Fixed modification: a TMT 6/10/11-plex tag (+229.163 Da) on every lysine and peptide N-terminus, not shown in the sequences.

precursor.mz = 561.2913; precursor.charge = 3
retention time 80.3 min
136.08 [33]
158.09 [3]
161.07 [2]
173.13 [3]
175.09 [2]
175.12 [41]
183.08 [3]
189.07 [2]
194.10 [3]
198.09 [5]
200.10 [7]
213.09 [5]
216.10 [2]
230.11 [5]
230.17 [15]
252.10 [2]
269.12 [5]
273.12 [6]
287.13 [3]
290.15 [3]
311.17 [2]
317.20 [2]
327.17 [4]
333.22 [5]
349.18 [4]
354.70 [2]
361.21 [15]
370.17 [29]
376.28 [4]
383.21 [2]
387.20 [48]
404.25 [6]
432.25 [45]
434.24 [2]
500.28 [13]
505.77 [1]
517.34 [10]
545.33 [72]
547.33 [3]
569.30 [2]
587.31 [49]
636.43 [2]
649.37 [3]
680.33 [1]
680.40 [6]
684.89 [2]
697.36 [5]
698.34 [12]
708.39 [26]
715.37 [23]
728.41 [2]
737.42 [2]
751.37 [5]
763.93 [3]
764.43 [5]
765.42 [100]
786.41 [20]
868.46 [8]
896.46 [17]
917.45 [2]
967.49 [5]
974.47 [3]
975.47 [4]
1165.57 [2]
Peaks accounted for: 136.08 imm Y; 158.09 y1-NH3; 161.07 GM-CO internal; 175.12 y1; 189.07 GM internal; 194.10 y3^2+; 198.09 QS-H2O internal; 200.10 AQ internal; 213.09 PD internal; 216.10 QS internal; 230.17 intact tag; 269.12 AQS-H2O internal; 273.12 y2-NH3; 287.13 AQS internal; 290.15 y2; 333.22 a1; 349.18 y6-H2O^2+; 361.21 b1; 370.17 y3-NH3; 387.20 y3; 404.25 a2; 432.25 b2; 500.28 y4; 517.34 a3; 545.33 b3; 569.30 y5-H2O; 587.31 y5; 680.40 a4; 697.36 y6-H2O; 698.34 y6-NH3; 708.39 b4; 715.37 y6; 737.42 a5; 765.42 b5; 786.41 y7; 868.46 a6; 896.46 b6; 917.45 y8; 967.49 b7; 974.47 y9; 975.47 y9 isotope
First choice: MALYGMAQSIPDR, probability 0.99
Molecular formula: C70[13C]4H121N18[15N]O21S2
Bond coverage: 12 of 12
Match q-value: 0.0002
Protein match: Sphingosine-1-phosphate lyase (Sply, Q9V7Y2)
Location: 512-524
Species: Drosophila melanogaster

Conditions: In terms of species, the sample is from Drosophila melanogaster. Sample conditions: run type: fraction series; strain: w1118; material: thorax (skeletal muscle), male; mixed conditions: age 1 week and 8 weeks; fraction: 9. Proteolytic enzyme: trypsin. The mass spectrometer used was Orbitrap Fusion, with HCD as the fragmentation method.